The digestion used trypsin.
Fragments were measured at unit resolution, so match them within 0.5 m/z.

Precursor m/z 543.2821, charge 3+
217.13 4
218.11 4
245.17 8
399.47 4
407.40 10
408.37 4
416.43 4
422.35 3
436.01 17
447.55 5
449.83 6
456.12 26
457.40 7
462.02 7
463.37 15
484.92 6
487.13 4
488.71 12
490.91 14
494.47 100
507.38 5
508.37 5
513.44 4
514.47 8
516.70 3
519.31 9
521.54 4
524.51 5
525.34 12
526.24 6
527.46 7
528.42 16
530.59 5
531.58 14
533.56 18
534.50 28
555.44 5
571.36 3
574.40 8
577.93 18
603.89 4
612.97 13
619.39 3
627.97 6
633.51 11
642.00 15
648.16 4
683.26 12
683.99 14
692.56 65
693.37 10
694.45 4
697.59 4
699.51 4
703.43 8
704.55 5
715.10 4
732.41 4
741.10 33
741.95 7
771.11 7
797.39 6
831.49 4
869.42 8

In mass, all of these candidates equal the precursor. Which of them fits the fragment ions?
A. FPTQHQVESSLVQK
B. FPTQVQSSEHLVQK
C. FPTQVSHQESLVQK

C, that is, FPTQVSHQESLVQK.

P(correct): 90%
Identified fragments: 494.47 y13³⁺; 692.56 y12²⁺; 741.10 y13²⁺; 456.12 b4-H2O or y12-H2O³⁺; 577.93 y10²⁺; 528.42 y9²⁺; 642.00 y11²⁺; 463.37 b8²⁺; 407.40 y7-H2O²⁺; 703.43 y6; 245.17 b2; 574.40 y5; 627.97 b11²⁺; 797.39 b7; 484.92 y8²⁺; 704.55 y6 isotope; 416.43 y7²⁺; 217.13 a2; 831.49 y7; 571.36 b10²⁺